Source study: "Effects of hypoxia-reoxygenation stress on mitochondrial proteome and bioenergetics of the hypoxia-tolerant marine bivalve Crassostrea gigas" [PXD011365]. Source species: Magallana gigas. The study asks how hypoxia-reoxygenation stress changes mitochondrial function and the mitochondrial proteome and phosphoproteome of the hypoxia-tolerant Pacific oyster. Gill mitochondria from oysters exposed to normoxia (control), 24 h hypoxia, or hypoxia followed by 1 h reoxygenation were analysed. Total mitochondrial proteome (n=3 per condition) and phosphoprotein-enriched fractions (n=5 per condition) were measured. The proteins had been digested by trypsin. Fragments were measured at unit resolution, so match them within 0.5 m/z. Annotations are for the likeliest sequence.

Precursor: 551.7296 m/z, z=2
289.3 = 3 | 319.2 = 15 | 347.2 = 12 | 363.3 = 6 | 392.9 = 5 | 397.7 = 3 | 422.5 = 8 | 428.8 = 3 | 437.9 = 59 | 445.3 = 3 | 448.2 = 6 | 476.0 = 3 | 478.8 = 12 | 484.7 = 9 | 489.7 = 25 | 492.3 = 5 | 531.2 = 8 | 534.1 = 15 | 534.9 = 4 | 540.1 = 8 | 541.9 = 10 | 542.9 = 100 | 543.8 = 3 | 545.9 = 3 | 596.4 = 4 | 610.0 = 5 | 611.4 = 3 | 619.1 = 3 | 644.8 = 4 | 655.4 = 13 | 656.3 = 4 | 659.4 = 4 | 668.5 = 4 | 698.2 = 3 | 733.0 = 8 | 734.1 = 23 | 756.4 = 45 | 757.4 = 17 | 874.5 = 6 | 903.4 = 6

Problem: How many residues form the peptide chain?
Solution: It has 8 residues.

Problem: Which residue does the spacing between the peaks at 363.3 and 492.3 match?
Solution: The step is 129.0; glutamate (E) has residue mass 129.0 and matches it.

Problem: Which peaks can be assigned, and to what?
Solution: a2 or y5-H2O 2+ = 319.2; b2 = 347.2; y3 = 363.3; b3 = 448.2; y4 = 492.3; parent-H2O 2+ = 542.9; b4 = 611.4; y5 = 655.4; y5 iso1 = 656.3; y6 = 756.4; y6 iso1 = 757.4

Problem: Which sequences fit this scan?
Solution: C[+57.0215]WTYESEK (confident)

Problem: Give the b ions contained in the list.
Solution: b2, b3 and b4.

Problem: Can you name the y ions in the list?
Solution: y3, y4, y5 and y6.